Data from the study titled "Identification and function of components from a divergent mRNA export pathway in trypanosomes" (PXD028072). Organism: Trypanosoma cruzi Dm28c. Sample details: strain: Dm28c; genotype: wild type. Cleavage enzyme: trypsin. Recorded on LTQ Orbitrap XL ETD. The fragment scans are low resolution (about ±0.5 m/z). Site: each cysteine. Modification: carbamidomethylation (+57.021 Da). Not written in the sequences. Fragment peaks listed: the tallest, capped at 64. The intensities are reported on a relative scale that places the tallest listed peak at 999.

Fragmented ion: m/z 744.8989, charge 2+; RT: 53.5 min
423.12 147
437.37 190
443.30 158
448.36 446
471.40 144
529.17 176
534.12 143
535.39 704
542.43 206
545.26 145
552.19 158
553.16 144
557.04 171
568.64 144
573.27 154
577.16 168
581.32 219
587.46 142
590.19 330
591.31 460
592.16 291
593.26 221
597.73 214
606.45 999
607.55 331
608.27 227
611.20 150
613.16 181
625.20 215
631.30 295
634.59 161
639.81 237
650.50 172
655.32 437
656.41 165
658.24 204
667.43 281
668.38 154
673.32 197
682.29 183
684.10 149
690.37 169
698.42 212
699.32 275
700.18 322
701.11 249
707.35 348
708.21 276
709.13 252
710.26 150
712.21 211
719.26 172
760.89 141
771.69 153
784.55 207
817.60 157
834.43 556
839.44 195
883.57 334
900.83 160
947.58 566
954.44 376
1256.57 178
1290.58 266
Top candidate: VVDEVIDIASSSVR (99%)
Theoretical neutral mass: 1487.7831 Da | Precursor error: +0.1 ppm | Cleavages seen: 7 of 13 | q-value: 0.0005 | Protein's organism: Trypanosoma cruzi | Residues the ladder does not order: D3-E4, D7-I8, S11-R14
Peak annotations:
423.12 147 ?
437.37 190 ?
443.30 158 b_4
448.36 446 y_4
471.40 144 ?
529.17 176 ?
534.12 143 ?
535.39 704 y_5
542.43 206 b_5
545.26 145 ?
552.19 158 ?
553.16 144 ?
557.04 171 ?
568.64 144 ?
573.27 154 ?
577.16 168 ?
581.32 219 ?
587.46 142 ?
590.19 330 ?
591.31 460 ?
592.16 291 ?
593.26 221 ?
597.73 214 ?
606.45 999 y_6
607.55 331 y_6 isotope
608.27 227 ?
611.20 150 ?
613.16 181 ?
625.20 215 ?
631.30 295 ?
634.59 161 ?
639.81 237 ?
650.50 172 ?
655.32 437 b_6
656.41 165 b_6 isotope
658.24 204 ?
667.43 281 ?
668.38 154 ?
673.32 197 ?
682.29 183 ?
684.10 149 ?
690.37 169 ?
698.42 212 ?
699.32 275 ?
700.18 322 ?
701.11 249 ?
707.35 348 ?
708.21 276 ?
709.13 252 ?
710.26 150 ?
712.21 211 ?
719.26 172 ?
760.89 141 ?
771.69 153 ?
784.55 207 ?
817.60 157 ?
834.43 556 y_8
839.44 195 ?
883.57 334 b_8
900.83 160 ?
947.58 566 y_9
954.44 376 b_9
1256.57 178 ?
1290.58 266 y_12